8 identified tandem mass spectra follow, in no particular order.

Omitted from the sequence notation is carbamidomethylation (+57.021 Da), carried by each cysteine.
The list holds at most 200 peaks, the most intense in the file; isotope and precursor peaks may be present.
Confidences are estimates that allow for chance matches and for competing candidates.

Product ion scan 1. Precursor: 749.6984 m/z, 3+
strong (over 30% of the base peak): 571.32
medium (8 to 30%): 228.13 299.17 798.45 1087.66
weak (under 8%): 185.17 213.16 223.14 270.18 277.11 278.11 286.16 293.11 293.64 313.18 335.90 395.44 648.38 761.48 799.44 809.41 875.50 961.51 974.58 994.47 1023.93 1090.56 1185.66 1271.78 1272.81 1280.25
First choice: VLGMMFSDIYEYNIPEVAR
Certainty: strong
Cleavages seen: 7 of 18
Protein match: DNA topoisomerase (ATP-hydrolyzing) (top6A, A0A060HVM6)
Position in protein: 283-301
Organism: Nitrososphaera viennensis
Labelled peaks:
y5 571.32
y7 798.45
internal NI 228.13
b3 270.18
internal YN 278.11
b9 994.47
y5²⁺ 286.16
internal YE 293.11
y8 961.51
a2 185.17
y9 1090.56
b2 213.16

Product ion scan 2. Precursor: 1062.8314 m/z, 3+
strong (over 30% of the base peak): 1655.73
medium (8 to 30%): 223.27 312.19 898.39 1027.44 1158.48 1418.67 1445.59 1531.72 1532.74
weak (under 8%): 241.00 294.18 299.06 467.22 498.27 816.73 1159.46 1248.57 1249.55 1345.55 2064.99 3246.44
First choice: DNQHPGWWAGVIGIPITWMEGGTTDYER
Certainty: strong
Cleavages seen: 8 of 27
Protein match: Uncharacterized protein (NVIE_020030, A0A060HM50)
Position in protein: 61-88
Organism: Nitrososphaera viennensis
Labelled peaks:
y14 1655.73
y8 898.39
y9 1027.44
b13 1418.67
y12 1445.59
y10 1158.48
b14 1531.72
internal PIT 312.19
b11 1248.57
y3 467.22
internal PITW 498.27
internal PIT-H2O 294.18

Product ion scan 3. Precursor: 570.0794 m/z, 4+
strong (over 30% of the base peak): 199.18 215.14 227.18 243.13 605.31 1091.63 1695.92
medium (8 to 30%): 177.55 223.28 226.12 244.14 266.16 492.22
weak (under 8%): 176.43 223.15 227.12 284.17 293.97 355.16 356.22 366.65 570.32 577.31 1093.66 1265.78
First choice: LEIIIPQEHLPQLNELLHK
Certainty: strong
Cleavages seen: 5 of 18
Protein match: Nitrogen regulatory protein P-II (NVIE_003920, A0A060HGW1)
Position in protein: 4-22
Organism: Nitrososphaera viennensis
Labelled peaks:
b2 243.13
a2 215.14
y14 1695.92
internal II-CO 199.18
internal II 227.18
internal PQEHL 605.31
y9 1091.63
internal PQEH 492.22
internal PQ 226.12
y2-H2O 266.16
b2 M+1 244.14
y2 284.17
internal PQE 355.16
b3 356.22

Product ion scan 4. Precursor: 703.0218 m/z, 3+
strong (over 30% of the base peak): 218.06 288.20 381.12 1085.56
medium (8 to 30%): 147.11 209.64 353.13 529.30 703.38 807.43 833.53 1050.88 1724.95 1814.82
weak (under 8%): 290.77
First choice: CGYISAEKLPEQEAKDLR
Certainty: strong
Cleavages seen: 5 of 17
Protein match: Uncharacterized protein (NVIE_1576, A0A060HKL4)
Position in protein: 17-34
Organism: Nitrososphaera viennensis
Labelled peaks:
y9 1085.56
b3 381.12
y2 288.20
b2 218.06
a3 353.13
y14²⁺ 807.43

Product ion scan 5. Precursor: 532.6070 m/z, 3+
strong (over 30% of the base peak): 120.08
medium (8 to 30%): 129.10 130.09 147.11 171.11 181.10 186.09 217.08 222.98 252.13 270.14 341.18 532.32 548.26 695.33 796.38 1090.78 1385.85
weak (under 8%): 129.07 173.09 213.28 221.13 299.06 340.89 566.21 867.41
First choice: AGIPTAAFATFSDAQK
Certainty: strong
Cleavages seen: 6 of 15
Protein match: Phosphoribosylamine--glycine ligase (purD, A0A060HHQ0)
Position in protein: 160-175
Organism: Nitrososphaera viennensis
Labelled peaks:
F immonium 120.08
y5 548.26
y7 796.38
internal PTA 270.14
y6 695.33
internal GI 171.11
y1 147.11
internal PTAA 341.18
internal PTA-H2O 252.13
y1-NH3 130.09
y1-H2O 129.10
y8 867.41
internal TA 173.09
b2 129.07

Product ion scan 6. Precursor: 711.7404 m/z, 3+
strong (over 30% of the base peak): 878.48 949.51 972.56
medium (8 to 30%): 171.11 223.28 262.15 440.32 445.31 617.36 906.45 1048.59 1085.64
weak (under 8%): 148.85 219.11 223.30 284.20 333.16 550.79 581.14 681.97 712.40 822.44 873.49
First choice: GLLGEQFKVLVAGGFGDLKGK
Certainty: strong
Cleavages seen: 9 of 20
Protein match: Uncharacterized aminotransferase OR putativesoluble hydrogenase, small subunit (NVIE_011960, A0A060HFQ8)
Position in protein: 312-332
Organism: Nitrososphaera viennensis
Labelled peaks:
y10 949.51
y9 878.48
b9 972.56
b10 1085.64
y11 1048.59
y6 617.36
b2 171.11
y4 445.31
b8 873.49
internal AGGF 333.16
b3 284.20

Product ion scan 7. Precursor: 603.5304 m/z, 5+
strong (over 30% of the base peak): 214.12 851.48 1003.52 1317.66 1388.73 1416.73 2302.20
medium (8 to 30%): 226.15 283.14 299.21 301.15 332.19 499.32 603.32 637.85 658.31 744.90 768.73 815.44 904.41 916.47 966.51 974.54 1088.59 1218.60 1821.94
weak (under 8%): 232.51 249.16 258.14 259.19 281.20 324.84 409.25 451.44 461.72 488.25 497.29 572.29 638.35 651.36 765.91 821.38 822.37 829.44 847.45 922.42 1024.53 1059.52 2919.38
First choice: NVSIGKLPSAPKEYIVVHDDPTRPQPR
Certainty: strong
Cleavages seen: 9 of 26
Protein match: aspartate-semialdehyde dehydrogenase (asd, A0A060HJF8)
Position in protein: 276-302
Organism: Nitrososphaera viennensis
Labelled peaks:
y7 851.48
b2 214.12
y20 2302.20
y11 1317.66
y12 1416.73
b3 301.15
b3-H2O 283.14
y8 966.51
y10 1218.60
internal PK 226.15
y15 1821.94
internal IGK 299.21
internal KE 258.14

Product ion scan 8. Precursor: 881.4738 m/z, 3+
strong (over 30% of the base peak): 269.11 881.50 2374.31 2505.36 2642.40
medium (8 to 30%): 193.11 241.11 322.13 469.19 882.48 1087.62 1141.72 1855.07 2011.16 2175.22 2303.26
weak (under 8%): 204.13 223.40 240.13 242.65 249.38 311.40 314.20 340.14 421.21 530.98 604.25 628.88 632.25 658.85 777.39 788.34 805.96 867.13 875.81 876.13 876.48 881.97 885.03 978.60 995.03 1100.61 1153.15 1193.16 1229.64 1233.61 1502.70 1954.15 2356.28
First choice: HMAEYGVSGLLVEDGGKLAGIITRR
Certainty: strong
Cleavages seen: 9 of 24
Protein match: Inosine-5'-monophosphate dehydrogenase (guaB, A0A060HU17)
Position in protein: 111-135
Organism: Nitrososphaera viennensis
Labelled peaks:
y23 2374.31
prec 2642.40
b2 269.11
y24 2505.36
y22 2303.26
y11 1141.72
y20 2011.16
y18 1855.07
b4 469.19
y21²⁺ 1087.62
b3-H2O 322.13
a2 241.11
b5 632.25
b3 340.14
y19 1954.15
prec-NH3³⁺ M+1 876.13
prec-NH3³⁺ 875.81
y12²⁺ 628.88
b7 788.34

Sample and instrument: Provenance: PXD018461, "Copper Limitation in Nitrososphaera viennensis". This one is from Nitrososphaera viennensis EN76. The digesting enzyme was trypsin. MS instrument: Q Exactive Plus. These are deconvoluted peaks, so an ion of higher charge, the precursor included, can appear at its 1+ m/z.